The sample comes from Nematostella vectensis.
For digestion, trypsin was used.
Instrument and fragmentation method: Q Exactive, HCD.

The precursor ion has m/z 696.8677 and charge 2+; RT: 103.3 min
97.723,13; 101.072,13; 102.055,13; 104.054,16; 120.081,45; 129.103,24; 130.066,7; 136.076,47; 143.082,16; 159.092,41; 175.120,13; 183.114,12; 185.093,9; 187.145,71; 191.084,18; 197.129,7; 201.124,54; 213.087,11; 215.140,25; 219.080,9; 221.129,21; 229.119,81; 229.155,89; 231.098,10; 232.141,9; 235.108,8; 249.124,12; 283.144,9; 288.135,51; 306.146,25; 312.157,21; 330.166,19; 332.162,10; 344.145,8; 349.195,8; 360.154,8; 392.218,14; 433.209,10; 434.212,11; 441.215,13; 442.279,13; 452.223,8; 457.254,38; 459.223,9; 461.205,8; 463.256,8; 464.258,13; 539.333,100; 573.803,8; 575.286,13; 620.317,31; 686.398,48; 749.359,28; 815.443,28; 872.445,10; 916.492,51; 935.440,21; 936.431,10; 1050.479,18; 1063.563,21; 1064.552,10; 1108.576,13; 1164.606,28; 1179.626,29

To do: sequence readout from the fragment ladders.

The precursor at m/z 696.8677 with charge 2+ has a neutral mass of 1391.721 Da.

y ions in order from the C-terminus, measured from water plus a proton (19.018):
y1 175.120: +156.102 = R
y2 232.141: +57.021 = G
y4 442.279: +210.138 = a gap consistent with L/I + P
y5 539.333: +97.054 = P
y6 686.398: +147.065 = F
y7 815.443: +129.045 = E
y8 916.492: +101.049 = T
y9 1063.563: +147.071 = F
y10 1164.606: +101.043 = T
Mass difference, last y ion to MH+: 228.12 = a gap consistent with D + L/I, or E + V

b ladder (N-terminus first), start = proton (1.007):
b2 229.119: +228.112 = a gap consistent with D + L/I, or E + V, or M + P
b3 330.166: +101.047 = T

These steps get as far as [gap 228.112]TFTEFP[gap 210.138]GR, leaving the gaps open.

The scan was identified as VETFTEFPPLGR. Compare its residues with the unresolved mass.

228.112: VE, 228.111 by calculation
210.138: PL, 210.137 by calculation
The whole peptide comes to 1391.709 Da, against 1391.721 measured.

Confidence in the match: firm
Explained peaks: {"Imm-E": 102.055, "Imm-F": 120.081, "y1+": 175.120, "a2+": 201.124, "b2+": 229.119, "y2+": 232.141, "b3-H2O+": 312.157, "b3+": 330.166, "y4+": 442.279, "b4-H2O+": 459.223, "y5+": 539.333, "y10-H2O++": 573.803, "y6+": 686.398, "y7+": 815.443, "y8+": 916.492, "y9+": 1063.563, "y10+": 1164.606}